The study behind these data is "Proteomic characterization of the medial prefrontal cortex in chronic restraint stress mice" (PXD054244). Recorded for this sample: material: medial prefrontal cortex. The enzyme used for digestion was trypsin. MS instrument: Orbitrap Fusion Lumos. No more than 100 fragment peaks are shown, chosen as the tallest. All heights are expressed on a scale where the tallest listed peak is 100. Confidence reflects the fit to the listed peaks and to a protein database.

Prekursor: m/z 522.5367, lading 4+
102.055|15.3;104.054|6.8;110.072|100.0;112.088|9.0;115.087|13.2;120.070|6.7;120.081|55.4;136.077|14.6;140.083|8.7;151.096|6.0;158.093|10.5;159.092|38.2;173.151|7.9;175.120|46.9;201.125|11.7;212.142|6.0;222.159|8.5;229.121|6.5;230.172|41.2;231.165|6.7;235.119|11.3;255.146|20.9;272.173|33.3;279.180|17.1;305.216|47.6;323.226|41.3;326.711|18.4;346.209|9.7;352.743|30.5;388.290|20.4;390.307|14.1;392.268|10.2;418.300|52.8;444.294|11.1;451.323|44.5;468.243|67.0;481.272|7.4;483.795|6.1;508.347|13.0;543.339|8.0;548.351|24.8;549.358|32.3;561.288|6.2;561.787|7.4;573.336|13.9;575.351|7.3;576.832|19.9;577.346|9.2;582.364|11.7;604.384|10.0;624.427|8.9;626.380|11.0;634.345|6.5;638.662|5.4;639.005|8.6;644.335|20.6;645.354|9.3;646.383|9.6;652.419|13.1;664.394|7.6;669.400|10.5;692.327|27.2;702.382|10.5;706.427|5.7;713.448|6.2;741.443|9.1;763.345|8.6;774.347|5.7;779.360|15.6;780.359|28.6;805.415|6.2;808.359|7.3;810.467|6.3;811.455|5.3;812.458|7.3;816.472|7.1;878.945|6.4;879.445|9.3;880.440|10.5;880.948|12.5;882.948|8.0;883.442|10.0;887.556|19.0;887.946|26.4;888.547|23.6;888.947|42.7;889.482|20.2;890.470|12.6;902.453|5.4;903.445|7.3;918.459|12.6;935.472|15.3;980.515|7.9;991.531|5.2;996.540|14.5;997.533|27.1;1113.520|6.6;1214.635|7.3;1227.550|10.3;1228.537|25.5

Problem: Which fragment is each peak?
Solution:
175.120  y1+ +R
272.173  y2+ +P
352.743  y3++ +K[TMTpro]
483.795  y5++ +FD
576.832  y6++ +W
634.345  y7++ +D
231.165  b1++ +[TMTpro]-R
935.472  b5+
468.243  b5++
561.288  b6++ +W
692.327  b8++ +FD
158.093  y1-NH3+
255.146  y2-NH3+
805.415  y10-NH3++
573.336  b2-NH3+
702.382  b3-NH3+
918.459  b5-NH3+
102.055  imm. E
112.088  imm. R-NH3
120.081  imm. F
159.092  imm. W
305.216  intact tag
561.787  b6++ isotope

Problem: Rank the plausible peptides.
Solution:
* [TMTpro]-REETDWFDK[TMTpro]PR (confidence 0.99)